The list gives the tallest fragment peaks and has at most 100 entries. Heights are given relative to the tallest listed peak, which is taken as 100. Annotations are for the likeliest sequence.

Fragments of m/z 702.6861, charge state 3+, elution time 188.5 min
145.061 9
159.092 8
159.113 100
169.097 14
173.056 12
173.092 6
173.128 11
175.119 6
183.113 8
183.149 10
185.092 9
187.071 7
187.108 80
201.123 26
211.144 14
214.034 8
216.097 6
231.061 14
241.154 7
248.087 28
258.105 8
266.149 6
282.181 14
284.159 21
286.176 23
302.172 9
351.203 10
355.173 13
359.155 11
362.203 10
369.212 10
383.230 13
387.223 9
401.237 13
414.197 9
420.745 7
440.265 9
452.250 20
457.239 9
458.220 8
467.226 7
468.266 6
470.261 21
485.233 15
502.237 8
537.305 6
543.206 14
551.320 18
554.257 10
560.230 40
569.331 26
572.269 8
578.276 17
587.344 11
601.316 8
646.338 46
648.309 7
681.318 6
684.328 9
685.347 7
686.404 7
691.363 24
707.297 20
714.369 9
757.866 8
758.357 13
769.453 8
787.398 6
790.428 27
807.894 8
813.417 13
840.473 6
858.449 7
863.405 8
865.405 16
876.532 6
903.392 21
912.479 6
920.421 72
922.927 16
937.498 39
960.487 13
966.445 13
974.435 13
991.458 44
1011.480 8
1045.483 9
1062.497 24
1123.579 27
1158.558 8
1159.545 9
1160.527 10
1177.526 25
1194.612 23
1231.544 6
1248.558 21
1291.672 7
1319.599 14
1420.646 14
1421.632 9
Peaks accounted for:
m/z 248.087: y2
m/z 560.230: y5
m/z 707.297: y6
m/z 863.405: y7
m/z 920.421: y8
m/z 991.458: y9
m/z 1062.497: y10
m/z 1177.526: y11
m/z 1248.558: y12
m/z 1319.599: y13
m/z 1420.646: y14
m/z 187.108: b2
m/z 286.176: b3
m/z 387.223: b4
m/z 587.344: b6
m/z 686.404: b7
m/z 231.061: y2-NH3
m/z 543.206: y5-NH3
m/z 903.392: y8-NH3
m/z 974.435: y9-NH3
m/z 1231.544: y12-NH3
m/z 169.097: b2-H2O
m/z 369.212: b4-H2O
m/z 470.261: b5-H2O
m/z 569.331: b6-H2O
m/z 769.453: b8-H2O
m/z 840.473: b9-H2O
m/z 159.113: a2
m/z 173.092: int TA
m/z 173.128: int VT-CO
m/z 183.113: int VT-H2O
m/z 185.092: int PS
m/z 187.071: int AD
m/z 201.123: int VT
m/z 216.097: int SQ
m/z 284.159: int VTT-H2O
m/z 302.172: int VTT
m/z 359.155: int TAAD
m/z 401.237: int VVTT
Rank 1: SVVTTVVTAADAAGRFPSQND
ID confidence: 99%
Modifications: none
Chemical formula: C89H144N26O33
Theoretical neutral mass: 2105.0389 Da
Precursor error: -1.2 ppm
Explained intensity: 53%
Bonds covered: 15 of 20
Measured neutral mass: 2105.036 Da
Residues whose order the peaks leave open: S1-V2, T5-V6, P17-Q19, N20-D21

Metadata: Recorded for this sample: organism: Synechococcus; treatment: cyanophage infection. The peptides come from proteins digested with trypsin. The instrument was Q Exactive, and the fragmentation method was HCD.